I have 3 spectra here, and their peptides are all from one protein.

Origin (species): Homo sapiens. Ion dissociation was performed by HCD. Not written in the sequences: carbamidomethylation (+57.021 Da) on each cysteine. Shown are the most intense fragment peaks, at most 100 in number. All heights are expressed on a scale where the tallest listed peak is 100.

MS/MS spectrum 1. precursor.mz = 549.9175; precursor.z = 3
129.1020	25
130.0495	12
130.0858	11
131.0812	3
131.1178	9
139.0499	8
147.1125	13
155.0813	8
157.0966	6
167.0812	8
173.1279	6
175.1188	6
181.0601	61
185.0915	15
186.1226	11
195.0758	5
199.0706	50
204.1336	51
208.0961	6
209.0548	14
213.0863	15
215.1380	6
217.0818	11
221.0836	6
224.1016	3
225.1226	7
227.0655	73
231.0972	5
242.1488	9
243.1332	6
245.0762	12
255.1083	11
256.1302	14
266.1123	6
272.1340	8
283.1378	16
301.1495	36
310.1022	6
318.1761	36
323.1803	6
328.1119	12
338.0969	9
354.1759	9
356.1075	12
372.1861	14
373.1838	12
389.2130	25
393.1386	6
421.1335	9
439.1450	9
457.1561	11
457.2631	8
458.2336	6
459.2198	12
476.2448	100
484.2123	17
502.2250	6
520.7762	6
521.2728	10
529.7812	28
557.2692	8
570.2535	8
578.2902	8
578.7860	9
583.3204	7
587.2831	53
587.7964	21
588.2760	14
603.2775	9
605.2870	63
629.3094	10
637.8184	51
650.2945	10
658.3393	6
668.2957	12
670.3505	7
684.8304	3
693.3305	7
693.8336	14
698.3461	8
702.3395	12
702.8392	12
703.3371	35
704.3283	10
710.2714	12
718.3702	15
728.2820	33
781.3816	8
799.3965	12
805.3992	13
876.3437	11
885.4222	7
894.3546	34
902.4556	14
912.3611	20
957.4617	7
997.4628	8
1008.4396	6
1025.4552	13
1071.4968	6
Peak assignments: y5 = 476.2448, b2-H2O = 227.0655, y6 = 605.2870, y12 2+ = 637.8184, y2 = 204.1336, y3 = 318.1761, y3-NH3 = 301.1495, b6-H2O = 728.2820, y10 2+ = 529.7812, y1-H2O = 129.1020, y4 = 389.2130, b8-H2O = 912.3611, internal ET-H2O = 213.0863, internal PS = 185.0915, y7 = 718.3702, y4-NH3 = 372.1861, y9 = 902.4556, y1 = 147.1125, b9-H2O = 1025.4552, y8 = 805.3992, b2 = 245.0762, y5-NH3 = 459.2198, internal TDR = 373.1838, b3-H2O = 356.1075, y13 2+ isotope = 702.8392, y13 2+ = 702.3395, a2 = 217.0818, y1-NH3 = 130.0858, y2-H2O = 186.1226, b4-H2O = 457.1561, y12-NH3 2+ = 629.3094, y10-NH3 2+ = 521.2728, y11-NH3 2+ = 578.7860, internal DR = 272.1340, y11-H2O 2+ = 578.2902, internal PS-H2O = 167.0812, y13-H2O 2+ = 693.3305, internal LE-H2O = 225.1226, y9-NH3 = 885.4222, internal ETDR = 502.2250, internal LE = 243.1332, internal PS-CO = 157.0966, y10-H2O 2+ = 520.7762, internal LE-CO = 215.1380, y5-H2O = 458.2336, internal ET = 231.0972
Peptide: EDETDRPSLESANGK (99%)

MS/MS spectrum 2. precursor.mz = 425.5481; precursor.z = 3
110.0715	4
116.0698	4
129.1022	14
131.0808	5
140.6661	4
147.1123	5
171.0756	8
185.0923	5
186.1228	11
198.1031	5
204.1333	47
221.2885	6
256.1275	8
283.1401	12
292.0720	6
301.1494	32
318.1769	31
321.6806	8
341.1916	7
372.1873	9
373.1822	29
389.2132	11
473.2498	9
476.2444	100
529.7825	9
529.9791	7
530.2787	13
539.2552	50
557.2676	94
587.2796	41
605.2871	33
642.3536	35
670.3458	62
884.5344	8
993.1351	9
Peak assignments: y5 = 476.2444, b5 = 557.2676, b6 = 670.3458, b5-H2O = 539.2552, y2 = 204.1333, y6-H2O = 587.2796, a6 = 642.3536, y6 = 605.2871, y3-NH3 = 301.1494, y3 = 318.1769, b3 = 373.1822, y1-H2O = 129.1022, y4 = 389.2132, y2-H2O = 186.1228, y4-NH3 = 372.1873, y10 2+ = 529.7825, internal RPS = 341.1916, y1 = 147.1123, internal PS = 185.0923
Peptide: TDRPSLESANGK (99%)

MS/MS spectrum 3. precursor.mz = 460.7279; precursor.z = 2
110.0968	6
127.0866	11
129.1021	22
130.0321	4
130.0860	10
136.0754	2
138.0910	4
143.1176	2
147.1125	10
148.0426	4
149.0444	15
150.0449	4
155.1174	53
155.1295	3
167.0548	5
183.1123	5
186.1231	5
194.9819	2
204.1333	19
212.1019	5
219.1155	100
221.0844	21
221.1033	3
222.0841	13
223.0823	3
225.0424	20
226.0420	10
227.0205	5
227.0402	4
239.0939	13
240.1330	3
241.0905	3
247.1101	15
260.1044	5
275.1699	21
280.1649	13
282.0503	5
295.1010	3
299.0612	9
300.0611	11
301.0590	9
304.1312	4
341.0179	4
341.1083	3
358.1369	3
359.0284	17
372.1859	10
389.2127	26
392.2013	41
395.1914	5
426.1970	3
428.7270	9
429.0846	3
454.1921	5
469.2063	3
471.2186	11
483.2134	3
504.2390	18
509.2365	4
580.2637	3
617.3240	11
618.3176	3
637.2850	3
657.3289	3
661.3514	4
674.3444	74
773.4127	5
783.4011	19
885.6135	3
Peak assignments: a2 = 219.1155, y7 = 674.3444, y4 = 389.2127, y1-H2O = 129.1021, y3 = 275.1699, y2 = 204.1333, y5 = 504.2390, b2 = 247.1101, y6 = 617.3240, y1-NH3 = 130.0860, y1 = 147.1125, y4-NH3 = 372.1859, precursor-CH4SO 2+ = 428.7270, y2-H2O = 186.1231, b2-CH4SO = 183.1123, y8 = 773.4127, b3 = 304.1312, b3-CH4SO = 240.1330, internal DNAG = 358.1369
Peptide: M[Oxidation]VGLDNAGK (99%)

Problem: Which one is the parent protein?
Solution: ADP-ribosylation factor-like protein 13B (ARL13B, Q3SXY8).

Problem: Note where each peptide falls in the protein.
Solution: MVGLDNAGK (26-34), EDETDRPSLESANGK (331-345), TDRPSLESANGK (334-345).

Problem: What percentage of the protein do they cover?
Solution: 24 of 428 amino acid residues (6%).